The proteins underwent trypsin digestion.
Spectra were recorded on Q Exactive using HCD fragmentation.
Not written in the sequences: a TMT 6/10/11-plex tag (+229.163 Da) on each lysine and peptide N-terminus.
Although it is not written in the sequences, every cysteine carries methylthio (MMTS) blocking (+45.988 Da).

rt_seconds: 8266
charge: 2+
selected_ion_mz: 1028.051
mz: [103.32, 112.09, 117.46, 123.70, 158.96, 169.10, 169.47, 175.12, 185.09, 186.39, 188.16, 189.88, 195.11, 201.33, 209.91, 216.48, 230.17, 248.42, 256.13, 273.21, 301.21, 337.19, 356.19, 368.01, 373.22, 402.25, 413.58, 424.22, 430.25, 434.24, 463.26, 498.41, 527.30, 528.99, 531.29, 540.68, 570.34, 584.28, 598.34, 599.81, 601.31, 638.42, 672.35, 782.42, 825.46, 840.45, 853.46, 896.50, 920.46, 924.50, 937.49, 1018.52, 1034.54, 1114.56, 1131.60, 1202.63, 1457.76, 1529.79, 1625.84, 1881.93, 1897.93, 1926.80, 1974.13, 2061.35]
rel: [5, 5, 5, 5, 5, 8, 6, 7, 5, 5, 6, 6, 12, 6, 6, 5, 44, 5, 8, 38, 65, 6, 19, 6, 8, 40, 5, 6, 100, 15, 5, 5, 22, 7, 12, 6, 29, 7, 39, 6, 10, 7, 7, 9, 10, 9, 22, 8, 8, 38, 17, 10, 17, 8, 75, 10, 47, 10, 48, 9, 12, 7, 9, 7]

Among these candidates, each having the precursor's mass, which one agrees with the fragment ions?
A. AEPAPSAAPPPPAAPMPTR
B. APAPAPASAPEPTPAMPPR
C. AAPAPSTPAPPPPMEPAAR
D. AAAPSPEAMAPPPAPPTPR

Final answer: A, AEPAPSAAPPPPAAPMPTR.

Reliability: very strong
Ion assignments:
b(2): 430.25
y(11): 1131.60
b(1): 301.21
y(17): 1625.84
y(15): 1457.76
cleaved tag: 230.17
a(2): 402.25
b(4): 598.34
a(1): 273.21
b(8): 924.50
a(4): 570.34
b(3): 527.30
b(7): 853.46
y(3)-NH3: 356.19
y(9): 937.49
y(10): 1034.54
PPPAA internal: 434.24
PPPPAA internal: 531.29
PP internal: 195.11
y(12): 1202.63
a(7): 825.46
y(5): 601.31
b(6): 782.42
y(8): 840.45
y(9)-NH3: 920.46
a(8): 896.50
PA internal: 169.10
APS internal: 256.13
y(3): 373.22
y(6): 672.35
y(5)-NH3: 584.28
y(1): 175.12
AAPP internal: 337.19
PAPSA internal: 424.22
immonium R-NH3: 112.09
PS internal: 185.09